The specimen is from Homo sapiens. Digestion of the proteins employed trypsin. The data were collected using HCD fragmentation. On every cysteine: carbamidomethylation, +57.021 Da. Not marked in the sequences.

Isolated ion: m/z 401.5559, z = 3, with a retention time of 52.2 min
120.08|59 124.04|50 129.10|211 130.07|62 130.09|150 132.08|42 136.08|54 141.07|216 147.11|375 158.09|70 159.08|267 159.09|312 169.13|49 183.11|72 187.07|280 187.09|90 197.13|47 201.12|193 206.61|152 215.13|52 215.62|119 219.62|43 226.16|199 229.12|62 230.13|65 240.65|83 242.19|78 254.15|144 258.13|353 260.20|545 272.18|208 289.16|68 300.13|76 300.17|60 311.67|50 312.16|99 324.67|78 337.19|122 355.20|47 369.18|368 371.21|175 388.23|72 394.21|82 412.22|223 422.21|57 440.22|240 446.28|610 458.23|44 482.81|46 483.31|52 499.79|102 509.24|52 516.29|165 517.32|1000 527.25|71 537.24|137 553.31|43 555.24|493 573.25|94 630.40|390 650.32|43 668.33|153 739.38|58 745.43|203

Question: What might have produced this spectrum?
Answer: GEGTLDLAWLK - 99%

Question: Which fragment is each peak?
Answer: 147.11 y1 +K | 260.20 y2 +L | 446.28 y3 +W | 517.32 y4 +A | 630.40 y5 +L | 745.43 y6 +D | 187.07 b2 +GE | 458.23 b5 +GTL | 573.25 b6 +D | 129.10 y1-H2O | 130.09 y1-NH3 | 242.19 y2-H2O | 215.13 y3-NH3++ | 499.79 y9-H2O++ | 440.22 b5-H2O | 555.24 b6-H2O | 668.33 b7-H2O | 159.08 a2 | 201.12 internal-LD-CO | 229.12 internal-LD | 230.13 internal-AW-CO | 258.13 internal-AW | 272.18 internal-WL-CO | 300.17 internal-WL | 371.21 internal-LAW | 159.09 imm. W